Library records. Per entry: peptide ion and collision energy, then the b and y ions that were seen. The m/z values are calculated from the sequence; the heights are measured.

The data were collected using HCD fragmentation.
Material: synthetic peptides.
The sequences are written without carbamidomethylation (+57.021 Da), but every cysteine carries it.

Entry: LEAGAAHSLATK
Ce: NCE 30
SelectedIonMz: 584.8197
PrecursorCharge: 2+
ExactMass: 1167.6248
mz_array: [147.113,243.134,248.160,314.171,428.238,442.230,463.756,513.267,528.278,656.373,727.410,737.358,855.468,921.479,926.505]
intensity_array: [70,98,32,12,21,12,98,16,47,19,42,12,36,16,100]
ion: ["y1","b2","y2","b3","y9++","b5","y10++","b6","y11++","y6","y7","b8","y9","b10","y10"]

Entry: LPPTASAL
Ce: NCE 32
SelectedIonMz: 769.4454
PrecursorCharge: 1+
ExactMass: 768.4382
mz_array: [203.139,211.144,308.197,409.245,480.282,559.309,567.314,638.351,656.361]
intensity_array: [1,22,3,4,11,15,4,18,100]
ion: ["y2","b2","b3","b4","b5","y6","b6","b7","y7"]

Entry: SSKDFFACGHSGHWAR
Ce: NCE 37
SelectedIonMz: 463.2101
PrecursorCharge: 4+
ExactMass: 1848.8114
mz_array: [175.071,175.119,246.156,284.140,285.151,303.166,313.662,356.491,357.178,418.193,425.707,432.235,454.218,534.233,565.262,569.294,569.752,626.316,643.286,712.330,713.348,716.820,774.333,783.367,850.407,907.428,1067.459,1138.496]
intensity_array: [5,36,27,3,9,2,2,3,7,24,26,44,18,26,28,16,18,46,8,7,100,2,1,2,12,23,4,3]
ion: ["b2","y1","y2","y7+++","y4++","b3","y5++","y9+++","y6++","b4","y7++","y3","y8++","y9++","b5","y4","y10++","y5","y11++","b6","y6","y12++","y13++","b7","y7","y8","y9","y10"]

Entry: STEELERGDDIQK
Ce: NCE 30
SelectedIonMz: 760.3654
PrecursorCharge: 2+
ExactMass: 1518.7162
mz_array: [147.113,189.087,275.171,318.130,388.255,447.172,503.282,537.283,566.741,601.804,666.326,675.331,845.400,960.474,1017.448,1073.559,1132.475,1245.559,1373.618]
intensity_array: [48,16,29,6,27,14,18,9,8,12,16,7,7,12,21,6,100,53,37]
ion: ["y1","b2","y2","b3","y3","b4","y4","y9++","b10++","y10++","y11++","y6","b7","y8","b9","y9","b10","b11","b12"]

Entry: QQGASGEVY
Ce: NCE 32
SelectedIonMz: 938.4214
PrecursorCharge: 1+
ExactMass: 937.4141
mz_array: [182.081,257.124,281.150,314.146,385.183,472.215,529.237,554.246,658.279,682.304,757.348,810.363]
intensity_array: [22,100,43,53,55,23,21,13,56,7,32,8]
ion: ["y1","b2","y2","b3","b4","b5","b6","y5","b7","y7","b8","y8"]

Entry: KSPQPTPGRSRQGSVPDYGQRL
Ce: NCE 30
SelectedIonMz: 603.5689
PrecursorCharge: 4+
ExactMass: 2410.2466
mz_array: [132.102,157.097,216.134,313.187,320.177,424.717,441.246,473.283,488.927,521.950,592.643,636.346,646.998,657.677,660.860,700.363,731.873,732.714,751.373,761.724,782.421,848.426,986.011]
intensity_array: [2,1,11,1,1,6,1,1,1,1,14,20,1,36,1,6,1,100,2,60,1,2,1]
ion: ["y1","b3++","b2","b3","b6++","y7++","b4","y4","b14+++","b15+++","b17+++","y5","b18+++","y18+++","b12++","y19+++","y13++","y20+++","y6","y21+++","b15++","y7","y18++"]

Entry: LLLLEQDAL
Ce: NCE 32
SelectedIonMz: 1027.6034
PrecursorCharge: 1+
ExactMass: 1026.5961
mz_array: [227.175,340.259,446.225,453.344,582.386,688.351,825.472,896.509]
intensity_array: [100,77,10,13,10,5,7,4]
ion: ["b2","b3","y4","b4","b5","y6","b7","b8"]

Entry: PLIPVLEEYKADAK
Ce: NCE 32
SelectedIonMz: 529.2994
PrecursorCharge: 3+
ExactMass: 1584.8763
mz_array: [147.113,211.144,218.150,324.228,333.177,348.190,404.214,421.281,532.309,533.774,583.309,631.835,633.433,684.874,688.377,695.372,744.919,824.415,953.457,1066.542,1165.610,1262.663]
intensity_array: [13,100,36,17,2,3,6,4,6,8,5,75,3,2,18,9,5,8,15,24,6,3]
ion: ["y1","b2","y2","b3","y3","y6++","y4","b4","y5","y9++","y10++","y11++","b6","b12++","y12++","y6","y13++","y7","y8","y9","y10","y11"]

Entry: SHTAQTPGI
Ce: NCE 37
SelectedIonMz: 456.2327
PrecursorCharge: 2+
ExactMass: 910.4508
mz_array: [132.102,189.123,225.098,263.124,286.176,326.146,387.224,397.183,525.242,626.289]
intensity_array: [16,10,100,3,100,48,4,23,26,12]
ion: ["y1","y2","b2","b5++","y3","b3","y4","b4","b5","b6"]

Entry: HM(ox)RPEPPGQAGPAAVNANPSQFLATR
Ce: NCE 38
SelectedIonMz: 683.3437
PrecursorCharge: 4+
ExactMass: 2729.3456
mz_array: [175.119,221.105,223.104,276.167,347.204,373.178,382.679,392.186,441.203,459.716,460.288,523.745,559.264,587.775,607.356,636.301,667.298,671.820,707.338,735.415,756.872,764.351,795.390,813.894,822.447,849.412,918.425,919.500,1032.535,1033.542,1046.484,1104.580,1117.521,1174.542,1218.623]
intensity_array: [54,3,4,6,16,9,6,10,6,4,12,33,23,100,28,18,20,56,49,30,11,5,4,9,25,6,6,91,8,17,6,11,9,9,8]
ion: ["y1","b3++","b5+++","y2","y3","b10+++","b6++","b11+++","b3","b8++","y4","b9++","b10++","b11++","y5","b12++","b5","b13++","b14++","y6","b15++","b6","b23+++","b16++","y7","b17++","b8","y8","y21++","y9","b9","y10","b10","b11","y11"]

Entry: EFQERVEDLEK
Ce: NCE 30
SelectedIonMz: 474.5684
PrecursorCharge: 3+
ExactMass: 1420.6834
mz_array: [147.113,276.155,389.239,444.743,504.266,509.264,573.293,633.309,646.828,732.377,1146.543]
intensity_array: [37,14,28,39,22,100,91,18,17,7,3]
ion: ["y1","y2","y3","y7++","y4","y8++","y9++","y5","y10++","y6","b9"]

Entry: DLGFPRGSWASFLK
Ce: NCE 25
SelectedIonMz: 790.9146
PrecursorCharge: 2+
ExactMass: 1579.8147
mz_array: [147.113,229.118,260.197,286.140,407.265,433.208,494.297,574.814,587.786,661.320,676.859,717.862,733.401,895.467,1087.532,1148.621,1174.564,1321.632,1434.716]
intensity_array: [36,6,22,11,7,4,6,4,7,4,16,5,100,5,7,7,20,41,36]
ion: ["y1","b2","y2","b3","y3","b4","y4","y10++","b11++","b12++","y12++","b13++","y13++","y8","b10","y10","b11","b12","b13"]

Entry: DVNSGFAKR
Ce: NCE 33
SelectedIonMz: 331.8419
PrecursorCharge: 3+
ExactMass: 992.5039
mz_array: [175.119,261.163,289.674,303.214,333.190,374.251,521.319,578.341,665.373]
intensity_array: [100,13,15,20,22,59,22,50,43]
ion: ["y1","y4++","y5++","y2","y6++","y3","y4","y5","y6"]

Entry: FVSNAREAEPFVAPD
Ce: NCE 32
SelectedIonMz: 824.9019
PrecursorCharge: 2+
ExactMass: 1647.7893
mz_array: [134.045,231.098,247.144,302.135,334.176,401.203,438.222,502.743,519.256,551.270,624.804,645.324,674.338,675.357,709.857,804.400,875.437,1004.480,1101.532,1130.548,1201.585,1248.601,1315.628,1347.669,1402.660,1418.706]
intensity_array: [1,100,4,19,1,1,1,2,1,11,4,2,2,1,1,1,2,22,2,1,1,12,1,12,1,22]
ion: ["y1","y2","b2","y3","b3","y4","b8++","b9++","b5","b10++","b11++","y6","b12++","b6","b13++","b7","b8","b9","b10","y10","y11","b11","y12","b12","y13","b13"]